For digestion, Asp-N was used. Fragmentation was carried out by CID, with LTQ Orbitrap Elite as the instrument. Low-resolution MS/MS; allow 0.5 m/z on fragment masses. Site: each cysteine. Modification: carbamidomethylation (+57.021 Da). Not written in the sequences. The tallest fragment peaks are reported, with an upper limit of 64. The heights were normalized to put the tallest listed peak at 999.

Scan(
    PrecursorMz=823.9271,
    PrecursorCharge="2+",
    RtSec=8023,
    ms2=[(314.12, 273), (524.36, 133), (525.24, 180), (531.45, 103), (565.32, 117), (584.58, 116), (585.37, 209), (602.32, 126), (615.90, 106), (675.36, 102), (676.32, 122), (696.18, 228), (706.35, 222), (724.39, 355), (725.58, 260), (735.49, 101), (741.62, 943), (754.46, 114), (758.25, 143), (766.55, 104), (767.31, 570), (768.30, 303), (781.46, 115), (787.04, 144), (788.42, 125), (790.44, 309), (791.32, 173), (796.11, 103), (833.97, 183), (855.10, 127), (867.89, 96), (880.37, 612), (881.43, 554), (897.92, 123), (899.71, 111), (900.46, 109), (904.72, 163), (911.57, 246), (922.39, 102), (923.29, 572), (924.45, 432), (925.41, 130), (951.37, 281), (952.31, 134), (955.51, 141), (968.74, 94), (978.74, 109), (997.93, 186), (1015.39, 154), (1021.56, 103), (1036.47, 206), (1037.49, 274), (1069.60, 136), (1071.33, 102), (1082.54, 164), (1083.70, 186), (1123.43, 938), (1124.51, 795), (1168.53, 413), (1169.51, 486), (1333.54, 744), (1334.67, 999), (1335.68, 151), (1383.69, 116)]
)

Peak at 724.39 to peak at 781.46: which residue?
Peak-to-peak difference 57.07; matches glycine (G), residue mass 57.02.

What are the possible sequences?
  DVVPLSLGVAMEGNVF - very high

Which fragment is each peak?
| m/z | ion |
|---|---|
| 314.12 | b3+ |
| 696.18 | y6+ |
| 706.35 | b7-H2O+ |
| 724.39 | b7+ |
| 767.31 | y7+ |
| 768.30 | y7+ isotope |
| 781.46 | b8+ |
| 880.37 | b9+ |
| 923.29 | y9+ |
| 924.45 | y9+ isotope |
| 951.37 | b10+ |
| 952.31 | b10+ isotope |
| 1036.47 | y10+ |
| 1082.54 | b11+ |
| 1123.43 | y11+ |
| 1124.51 | y11+ isotope |
| 1333.54 | y13+ |

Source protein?
Ribosome-associated molecular chaperone sks2 (sks2, Q10284), residues 398 to 413.